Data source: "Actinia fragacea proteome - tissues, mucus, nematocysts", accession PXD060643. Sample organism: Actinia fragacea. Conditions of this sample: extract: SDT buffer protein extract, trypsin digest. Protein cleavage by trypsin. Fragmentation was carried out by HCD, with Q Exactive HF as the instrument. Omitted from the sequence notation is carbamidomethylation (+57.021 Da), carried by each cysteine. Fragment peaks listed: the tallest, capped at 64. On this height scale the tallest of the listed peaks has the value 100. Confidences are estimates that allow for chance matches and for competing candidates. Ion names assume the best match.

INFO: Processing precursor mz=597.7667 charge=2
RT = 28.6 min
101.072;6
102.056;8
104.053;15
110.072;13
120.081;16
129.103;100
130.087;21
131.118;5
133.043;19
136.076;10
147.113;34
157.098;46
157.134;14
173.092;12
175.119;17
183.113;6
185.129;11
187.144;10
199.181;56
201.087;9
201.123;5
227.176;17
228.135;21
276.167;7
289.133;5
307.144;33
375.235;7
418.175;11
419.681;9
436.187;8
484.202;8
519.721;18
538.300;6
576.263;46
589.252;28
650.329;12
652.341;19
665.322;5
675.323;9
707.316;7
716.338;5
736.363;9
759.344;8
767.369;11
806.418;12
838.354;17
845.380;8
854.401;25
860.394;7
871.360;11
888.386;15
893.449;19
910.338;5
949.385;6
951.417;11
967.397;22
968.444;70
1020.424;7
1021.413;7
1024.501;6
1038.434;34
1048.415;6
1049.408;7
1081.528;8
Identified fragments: 129.103 (a1) | 157.098 (b1) | 1038.434 (y8) | 147.113 (y1) | 307.144 (y2) | 589.252 (p-NH3^2) | 967.397 (y7) | 228.135 (b2) | 130.087 (y1-NH3) | 133.043 (immonium C(cam)) | 519.721 (y8^2) | 838.354 (y6) | 888.386 (b7) | 104.053 (immonium M) | 173.092 (internal-AE-CO) | 418.175 (y3-H2O) | 871.360 (b7-NH3) | 201.087 (internal-AE) | 419.681 (y6^2) | 102.056 (immonium E) | 759.344 (b6) | 436.187 (y3) | 484.202 (y7^2) | 1021.413 (y8-NH3) | 1020.424 (y8-H2O) | 860.394 (a7) | 707.316 (y5) | 949.385 (y7-H2O) | 1048.415 (b8) | 289.133 (y2-H2O)
Best candidate: [Carbamyl]-LAEMRDECK
Confidence in the match: strong, 85%
PTMs: carbamylation on the N-terminus; Monoisotopic mass: 1193.5169 Da; Precursor mass error: +1.6 ppm; Backbone bonds with an ion: 7 of 8; Precursor neutral mass: 1193.519 Da; Residues whose order the peaks leave open: R5-D6